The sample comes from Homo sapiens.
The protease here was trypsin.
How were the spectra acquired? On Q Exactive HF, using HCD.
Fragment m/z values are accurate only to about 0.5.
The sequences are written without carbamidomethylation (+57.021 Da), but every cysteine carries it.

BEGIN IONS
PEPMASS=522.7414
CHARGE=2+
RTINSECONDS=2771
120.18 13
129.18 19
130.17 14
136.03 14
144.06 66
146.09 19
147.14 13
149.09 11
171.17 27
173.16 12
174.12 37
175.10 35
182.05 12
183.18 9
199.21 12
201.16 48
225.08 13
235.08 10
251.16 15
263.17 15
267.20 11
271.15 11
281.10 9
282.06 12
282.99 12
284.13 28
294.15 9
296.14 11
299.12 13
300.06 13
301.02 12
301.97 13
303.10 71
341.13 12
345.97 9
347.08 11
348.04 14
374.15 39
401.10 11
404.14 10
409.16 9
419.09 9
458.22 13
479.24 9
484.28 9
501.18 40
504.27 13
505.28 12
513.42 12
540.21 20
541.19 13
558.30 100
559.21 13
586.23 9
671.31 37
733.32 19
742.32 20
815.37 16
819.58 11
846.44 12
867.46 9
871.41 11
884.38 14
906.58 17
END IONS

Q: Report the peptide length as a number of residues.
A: The peptide has 10 residues.

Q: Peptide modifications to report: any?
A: Yes, it bears acetylation on the N-terminus.

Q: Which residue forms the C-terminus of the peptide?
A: Arginine, R.

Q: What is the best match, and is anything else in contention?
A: [Acetyl]-MEALGPGGDR (very high)

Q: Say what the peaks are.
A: a1 (146.09), b1 (174.12), y5++ (251.16), b2 (303.10), y3 (347.08), b3 (374.15), y4 (404.14), y5 (501.18), y6-H2O (540.21), y6 (558.30), y6 M+1 (559.21), y7 (671.31), y8 (742.32), y9 (871.41)

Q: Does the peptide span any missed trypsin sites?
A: There are none.

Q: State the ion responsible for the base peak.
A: Identity of m/z 558.30: y6 - the last 6 residues (GPGGDR), charge 1+.

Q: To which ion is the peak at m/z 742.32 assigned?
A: m/z 742.32: y8, the last 8 residues (ALGPGGDR), charge 1+.